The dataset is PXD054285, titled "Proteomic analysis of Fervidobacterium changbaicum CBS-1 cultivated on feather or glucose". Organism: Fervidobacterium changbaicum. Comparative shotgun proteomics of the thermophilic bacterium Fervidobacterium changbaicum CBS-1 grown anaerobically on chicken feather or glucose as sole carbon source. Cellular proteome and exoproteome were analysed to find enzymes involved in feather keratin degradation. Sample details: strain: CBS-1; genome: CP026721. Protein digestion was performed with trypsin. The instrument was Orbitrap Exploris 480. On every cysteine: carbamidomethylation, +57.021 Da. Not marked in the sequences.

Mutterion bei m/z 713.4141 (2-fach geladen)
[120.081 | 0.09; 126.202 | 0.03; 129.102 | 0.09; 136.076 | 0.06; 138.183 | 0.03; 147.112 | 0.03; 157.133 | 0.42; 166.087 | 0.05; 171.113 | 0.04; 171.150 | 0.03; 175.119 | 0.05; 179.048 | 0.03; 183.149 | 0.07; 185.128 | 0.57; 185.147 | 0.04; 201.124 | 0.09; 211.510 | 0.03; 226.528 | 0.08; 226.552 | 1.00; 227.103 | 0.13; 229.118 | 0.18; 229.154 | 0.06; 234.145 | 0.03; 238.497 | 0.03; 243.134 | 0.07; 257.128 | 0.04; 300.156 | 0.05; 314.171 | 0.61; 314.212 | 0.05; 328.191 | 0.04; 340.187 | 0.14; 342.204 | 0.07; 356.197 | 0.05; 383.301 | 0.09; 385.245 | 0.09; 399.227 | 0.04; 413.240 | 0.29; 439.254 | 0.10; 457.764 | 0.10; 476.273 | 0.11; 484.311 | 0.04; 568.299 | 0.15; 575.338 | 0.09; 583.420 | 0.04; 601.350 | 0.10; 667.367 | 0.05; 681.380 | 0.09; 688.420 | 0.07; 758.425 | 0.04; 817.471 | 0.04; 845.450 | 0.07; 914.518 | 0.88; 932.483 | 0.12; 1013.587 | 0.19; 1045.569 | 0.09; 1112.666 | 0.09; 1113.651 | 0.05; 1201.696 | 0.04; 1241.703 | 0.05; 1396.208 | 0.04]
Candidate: ALEVVPEIVELSK
Reliability: 99%
PTMs: none
Calculated mass: 1424.8126 Da
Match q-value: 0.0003
Organism: Fervidobacterium changbaicum
Neutral mass: 1424.814 Da
Matched peaks: 147.112 y1, 234.145 y2, 476.273 y4, 575.338 y5, 688.420 y6, 817.471 y7, 914.518 y8, 457.764 y8²⁺, 1013.587 y9, 1112.666 y10, 1241.703 y11, 185.128 b2, 314.171 b3, 413.240 b4, 129.102 y1-H2O, 157.133 a2, 385.245 a4, 201.124 int. LS, 227.103 int. PE, 229.118 int. EV, 243.134 int. LE, 340.187 int. PEI, 342.204 int. LEV, 439.254 int. VPEI, 568.299 int. PEIVE, 681.380 int. PEIVEL